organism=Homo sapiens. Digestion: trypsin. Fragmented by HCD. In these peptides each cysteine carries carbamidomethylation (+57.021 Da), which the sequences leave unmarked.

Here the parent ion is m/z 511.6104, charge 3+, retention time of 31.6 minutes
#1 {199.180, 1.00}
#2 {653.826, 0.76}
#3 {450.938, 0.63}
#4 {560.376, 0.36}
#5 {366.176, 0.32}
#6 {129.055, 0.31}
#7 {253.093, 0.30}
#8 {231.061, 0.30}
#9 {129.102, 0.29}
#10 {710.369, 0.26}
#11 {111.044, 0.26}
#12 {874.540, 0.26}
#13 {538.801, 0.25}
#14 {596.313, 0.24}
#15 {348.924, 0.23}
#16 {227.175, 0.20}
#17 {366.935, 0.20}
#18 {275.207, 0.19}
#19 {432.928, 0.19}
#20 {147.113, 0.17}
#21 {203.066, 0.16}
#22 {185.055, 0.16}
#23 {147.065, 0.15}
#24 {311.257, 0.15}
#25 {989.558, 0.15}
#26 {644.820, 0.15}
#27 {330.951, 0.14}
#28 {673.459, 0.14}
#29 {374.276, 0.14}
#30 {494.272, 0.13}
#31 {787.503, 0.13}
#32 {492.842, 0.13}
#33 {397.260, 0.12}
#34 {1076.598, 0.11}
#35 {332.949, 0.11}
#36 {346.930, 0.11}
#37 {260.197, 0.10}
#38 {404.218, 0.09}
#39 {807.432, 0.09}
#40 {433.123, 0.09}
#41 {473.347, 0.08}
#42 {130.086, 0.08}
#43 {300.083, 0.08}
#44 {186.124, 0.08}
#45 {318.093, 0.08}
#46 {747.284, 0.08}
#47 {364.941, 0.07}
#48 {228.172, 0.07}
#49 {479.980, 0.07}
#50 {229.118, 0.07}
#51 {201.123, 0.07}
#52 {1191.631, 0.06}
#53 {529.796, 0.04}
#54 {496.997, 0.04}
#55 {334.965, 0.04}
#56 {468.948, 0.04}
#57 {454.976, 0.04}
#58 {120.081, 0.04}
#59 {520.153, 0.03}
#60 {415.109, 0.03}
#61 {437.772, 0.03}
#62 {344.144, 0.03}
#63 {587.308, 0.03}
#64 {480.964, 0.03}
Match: ILDDSDSNLSVVKK (50%); alternatively IIDDSDSNLSVVKK (50%)
The sequence fits with Ile and with Leu.
Measured neutral mass: 1531.809 Da
What each peak is, assuming the first: 129.102 -> y1-H2O, 130.086 -> y1-NH3, 147.113 -> y1, 185.055 -> internal DS-H2O, 199.180 -> a2, 201.123 -> internal LS, 203.066 -> internal DS, 227.175 -> b2, 228.172 -> internal VK, 229.118 -> internal LD, 231.061 -> internal DD, 275.207 -> y2, 300.083 -> internal DDS-H2O, 318.093 -> internal DDS, 344.144 -> internal LDD, 374.276 -> y3, 433.123 -> internal DDSD, 437.772 -> y8^2, 473.347 -> y4, 529.796 -> y10-H2O^2, 538.801 -> y10^2, 560.376 -> y5, 587.308 -> y11-H2O^2, 596.313 -> y11^2, 644.820 -> y12-H2O^2, 653.826 -> y12^2, 673.459 -> y6, 710.369 -> y13^2, 787.503 -> y7, 874.540 -> y8, 989.558 -> y9, 1076.598 -> y10, 1191.631 -> y11